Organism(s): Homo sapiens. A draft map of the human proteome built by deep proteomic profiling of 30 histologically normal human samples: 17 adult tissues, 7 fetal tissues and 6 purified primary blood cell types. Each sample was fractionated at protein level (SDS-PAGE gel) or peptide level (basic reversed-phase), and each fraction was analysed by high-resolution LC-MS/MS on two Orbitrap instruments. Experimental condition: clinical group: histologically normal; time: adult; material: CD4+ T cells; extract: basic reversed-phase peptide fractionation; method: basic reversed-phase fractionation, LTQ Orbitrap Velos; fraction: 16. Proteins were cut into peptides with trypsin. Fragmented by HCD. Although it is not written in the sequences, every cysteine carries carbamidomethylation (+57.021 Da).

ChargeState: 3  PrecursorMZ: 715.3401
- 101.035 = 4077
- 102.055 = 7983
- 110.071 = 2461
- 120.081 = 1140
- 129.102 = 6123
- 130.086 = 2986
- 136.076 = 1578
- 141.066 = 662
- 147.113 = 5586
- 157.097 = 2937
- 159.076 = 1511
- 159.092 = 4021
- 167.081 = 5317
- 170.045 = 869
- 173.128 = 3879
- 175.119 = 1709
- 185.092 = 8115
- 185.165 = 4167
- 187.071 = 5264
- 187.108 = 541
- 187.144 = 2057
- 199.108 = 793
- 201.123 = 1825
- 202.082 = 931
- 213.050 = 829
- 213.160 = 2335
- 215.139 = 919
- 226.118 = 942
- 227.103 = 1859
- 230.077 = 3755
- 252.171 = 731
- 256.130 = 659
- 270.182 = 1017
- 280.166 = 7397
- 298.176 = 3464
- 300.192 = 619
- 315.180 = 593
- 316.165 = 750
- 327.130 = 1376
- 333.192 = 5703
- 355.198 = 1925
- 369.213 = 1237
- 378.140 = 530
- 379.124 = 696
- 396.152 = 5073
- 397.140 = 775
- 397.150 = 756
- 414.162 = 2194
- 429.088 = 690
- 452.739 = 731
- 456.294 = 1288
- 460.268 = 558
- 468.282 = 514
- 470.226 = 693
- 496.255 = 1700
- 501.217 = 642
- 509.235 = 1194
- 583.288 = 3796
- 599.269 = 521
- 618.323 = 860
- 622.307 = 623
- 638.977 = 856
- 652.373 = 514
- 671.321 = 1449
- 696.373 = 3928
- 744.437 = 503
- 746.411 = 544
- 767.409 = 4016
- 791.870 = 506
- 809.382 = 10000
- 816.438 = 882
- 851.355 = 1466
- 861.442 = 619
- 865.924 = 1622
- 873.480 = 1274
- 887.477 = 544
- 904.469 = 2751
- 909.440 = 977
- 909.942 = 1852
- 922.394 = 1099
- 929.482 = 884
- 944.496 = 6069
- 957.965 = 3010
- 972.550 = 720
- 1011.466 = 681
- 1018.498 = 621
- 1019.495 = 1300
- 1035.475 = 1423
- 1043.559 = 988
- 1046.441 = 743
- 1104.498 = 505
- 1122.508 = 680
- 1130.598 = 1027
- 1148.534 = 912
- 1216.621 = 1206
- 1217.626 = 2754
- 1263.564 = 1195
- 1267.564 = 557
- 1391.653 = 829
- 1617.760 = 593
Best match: (carb)-GEPSLPEKDEDHALSYWK 0.99
Modified residues: carbamylation on the N-terminus | Elemental formula: C95H138N24O33 | Calculated mass: 2142.9858 Da | Mass error: +5.9 ppm | Bond coverage: 16 of 17 | Protein match: Tyrosine-protein phosphatase non-receptor type 1 (PTPN1, P18031) | Organism: Homo sapiens
Annotation: y1 +K 147.11; y2 +W 333.19; y3 +Y 496.26; y4 +S 583.29; y5 +L 696.37; y6 +A 767.41; y7 +H 904.47; y7++ 452.74; y8 +D 1019.50; y9 +E 1148.53; y10 +D 1263.56; y11 +K 1391.65; y13 +PE 1617.76; y13++ 809.38; y14++ +L 865.92; y15++ +S 909.44; y16++ +P 957.97; y16+++ 638.98; b1 +(carb)-G 101.04; b2 +E 230.08; b3 +P 327.13; b4 +S 414.16; y1-H2O 129.10; y1-NH3 130.09; y2-H2O 315.18; y2-NH3 316.17; b4-H2O 396.15; b5-H2O 509.24; a2 202.08; internal PSL-H2O 280.17; internal PSL 298.18; internal PEK 355.20; internal LPEK 468.28; internal PEKD 470.23; internal PEKDE 599.27; immonium E 102.06; immonium H 110.07; immonium Y 136.08; immonium W 159.09; y15++ 13C 909.94